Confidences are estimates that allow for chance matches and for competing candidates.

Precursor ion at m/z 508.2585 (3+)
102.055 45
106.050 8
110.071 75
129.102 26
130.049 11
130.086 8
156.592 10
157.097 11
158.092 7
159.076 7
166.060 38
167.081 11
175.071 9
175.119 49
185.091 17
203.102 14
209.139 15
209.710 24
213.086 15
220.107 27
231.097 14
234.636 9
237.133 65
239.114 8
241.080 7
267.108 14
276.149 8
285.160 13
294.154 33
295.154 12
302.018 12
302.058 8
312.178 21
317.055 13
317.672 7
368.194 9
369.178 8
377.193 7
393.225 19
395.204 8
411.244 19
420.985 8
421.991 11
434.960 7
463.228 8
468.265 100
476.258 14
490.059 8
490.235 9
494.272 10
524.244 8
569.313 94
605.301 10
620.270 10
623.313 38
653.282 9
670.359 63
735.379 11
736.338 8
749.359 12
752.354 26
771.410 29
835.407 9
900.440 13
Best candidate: VHGVTEETTTGVHR
Certainty: 99%
Modified residues: none; Chemical formula: C63H103N21O23; Calculated monoisotopic mass: 1521.7536 Da; Precursor mass error: +0.1 ppm; Explained intensity: 72%; Cleavages seen: 12 of 13; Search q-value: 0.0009; Observed mass: 1521.754 Da; Stretches of unproven order: V1-H2
Marked peaks: imm E at 102.06, imm H at 110.07, internal-GV-28 at 129.10, y2^2 at 156.59, internal-GV at 157.10, y1-17 at 158.09, internal-TG at 159.08, y1 at 175.12, internal-TT-18 at 185.09, internal-TT at 203.10, a2 at 209.14, internal-TE-18 at 213.09, internal-TE at 231.10, y4^2 at 234.64, b2 at 237.13, y5^2 at 285.16, b3 at 294.15, y2-17 at 295.15, y2 at 312.18, b4 at 393.23, internal-HGVT at 395.20, y3 at 411.24, y4 at 468.27, b5-18 at 476.26, b5 at 494.27, y5 at 569.31, b6-18 at 605.30, b6 at 623.31, y6 at 670.36, b7 at 752.35, y7 at 771.41, y8 at 900.44

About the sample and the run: Digestion protease: trypsin. Data were collected on Q Exactive HF-X.